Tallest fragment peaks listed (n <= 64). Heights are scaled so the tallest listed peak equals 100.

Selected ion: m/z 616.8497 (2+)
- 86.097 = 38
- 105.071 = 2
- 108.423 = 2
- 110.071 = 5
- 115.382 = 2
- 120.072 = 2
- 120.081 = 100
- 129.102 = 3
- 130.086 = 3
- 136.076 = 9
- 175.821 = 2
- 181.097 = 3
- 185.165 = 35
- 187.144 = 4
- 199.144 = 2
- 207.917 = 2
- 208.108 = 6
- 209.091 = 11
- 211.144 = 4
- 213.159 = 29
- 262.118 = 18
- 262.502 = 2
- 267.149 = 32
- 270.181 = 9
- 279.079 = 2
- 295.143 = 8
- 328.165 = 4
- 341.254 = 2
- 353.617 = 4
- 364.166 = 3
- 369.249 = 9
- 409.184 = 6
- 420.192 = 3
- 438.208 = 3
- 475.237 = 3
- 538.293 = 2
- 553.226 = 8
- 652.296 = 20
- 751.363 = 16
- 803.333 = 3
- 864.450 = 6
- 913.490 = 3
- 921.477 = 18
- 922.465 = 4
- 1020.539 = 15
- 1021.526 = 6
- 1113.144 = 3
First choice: LVVGIVVDQM(diox)K [fairly confident, 90%]
Modifications: dioxidation on M10
Calculated mass: 1231.6846 Da
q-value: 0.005
Precursor neutral mass: 1231.685 Da
Assignments:
- imm. L/I, 86.097
- y1-H2O, 129.102
- y1-NH3, 130.086
- a2, 185.165
- internal-VV, 199.144
- b2, 213.159
- internal-VGI, 270.181
- a4, 341.254
- b4, 369.249
- y3-H2O, 420.192
- y4, 553.226
- y5, 652.296
- y6, 751.363
- y7, 864.450
- y8, 921.477
- y9, 1020.539

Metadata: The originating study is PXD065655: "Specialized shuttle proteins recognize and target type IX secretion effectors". Organism: Flavobacterium johnsoniae. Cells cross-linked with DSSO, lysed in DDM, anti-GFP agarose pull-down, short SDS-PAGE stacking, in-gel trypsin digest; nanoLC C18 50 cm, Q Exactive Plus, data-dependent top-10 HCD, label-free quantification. Recorded for this sample: strain: CJ1827 (streptomycin-resistant derivative of ATCC 17061); material: cell lysate; medium: Casitone Yeast Extract (CYE); extract: anti-GFP co-immunoprecipitation after DSSO cross-linking. The peptides come from proteins digested with trypsin. Spectra from Q Exactive Plus. Fragments with a clear isotope pattern were recalculated as singly charged ions.